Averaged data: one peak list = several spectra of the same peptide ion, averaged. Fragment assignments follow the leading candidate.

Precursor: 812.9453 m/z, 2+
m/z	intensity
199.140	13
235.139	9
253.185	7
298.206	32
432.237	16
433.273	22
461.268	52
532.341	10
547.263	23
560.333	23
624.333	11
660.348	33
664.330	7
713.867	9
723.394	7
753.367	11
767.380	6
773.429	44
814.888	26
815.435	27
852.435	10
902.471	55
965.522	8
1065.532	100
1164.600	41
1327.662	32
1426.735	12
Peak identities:
mz,ion
199.14,b2
298.21,b3
432.24,y4
433.27,a4
461.27,b4
532.34,a5
547.26,y5
560.33,b5
660.35,y6
664.33,y11 2+
713.87,y12 2+
723.39,b6
773.43,y7
852.44,b7
902.47,y8
965.52,b8
1065.53,y9
1164.60,y10
1327.66,y11
1426.74,y12
Sequence: VVVYVYELIDGEVK
How sure: 99%
Alternatives: -
PTMs: none | Formula: C77H121N15O23 | Calculated monoisotopic mass: 1623.8760 Da | Cleavages seen: 9 of 13

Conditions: This one is from Zea mays. Ions fragmented via CID.